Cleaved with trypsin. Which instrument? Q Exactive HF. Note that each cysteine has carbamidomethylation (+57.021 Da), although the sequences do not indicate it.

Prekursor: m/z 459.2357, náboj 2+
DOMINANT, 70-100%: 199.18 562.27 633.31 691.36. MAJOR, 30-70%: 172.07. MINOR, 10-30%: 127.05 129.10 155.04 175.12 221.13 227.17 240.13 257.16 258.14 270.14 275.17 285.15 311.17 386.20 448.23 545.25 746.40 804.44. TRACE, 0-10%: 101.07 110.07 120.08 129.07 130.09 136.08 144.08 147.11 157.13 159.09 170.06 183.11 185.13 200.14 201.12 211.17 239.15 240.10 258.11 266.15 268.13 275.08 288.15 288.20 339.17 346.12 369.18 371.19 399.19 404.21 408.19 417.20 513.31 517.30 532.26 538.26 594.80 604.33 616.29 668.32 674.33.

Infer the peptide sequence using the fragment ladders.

Given a precursor m/z of 459.2357 and a charge of 2+, the neutral mass equals 916.457 Da.

y fragments, read from the C-terminus, starting with one water and one proton (19.018):
y1 175.12: +156.10 = R
y2 288.20: +113.08 = L/I
y3 448.23: +160.03 = C(+57.02)
y4 562.27: +114.04 = N
y5 633.31: +71.04 = A
y6 746.40: +113.09 = L/I
Spacing between the final y ion and MH+: 171.06 = tentatively G + N, order unknown

The b-ion series, read from the N-terminus, with a start of 1.007 (one proton):
b2 172.07: +171.06 = tentatively G + N, order unknown
b3 285.15: +113.08 = L/I

From these steps alone: [171.06]LANCLR. I and L are not distinguished.

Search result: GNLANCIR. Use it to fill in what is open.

- GN: calculated 171.064, observed 171.06
Peptide mass: 916.455 Da (calculated).

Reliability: 99%
Assigned peaks: {"a(2)": 144.08, "b(2)-NH3": 155.04, "int LA-CO": 157.13, "b(2)": 172.07, "y(1)": 175.12, "int LA": 185.13, "a(3)": 257.16, "b(3)-NH3": 268.13, "int NC": 275.08, "b(3)": 285.15, "y(2)": 288.20, "b(4)-NH3": 339.17, "int ANC": 346.12, "y(3)": 448.23, "y(4)-NH3": 545.25, "y(4)": 562.27, "y(5)-NH3": 616.29, "y(5)": 633.31, "y(6)": 746.40}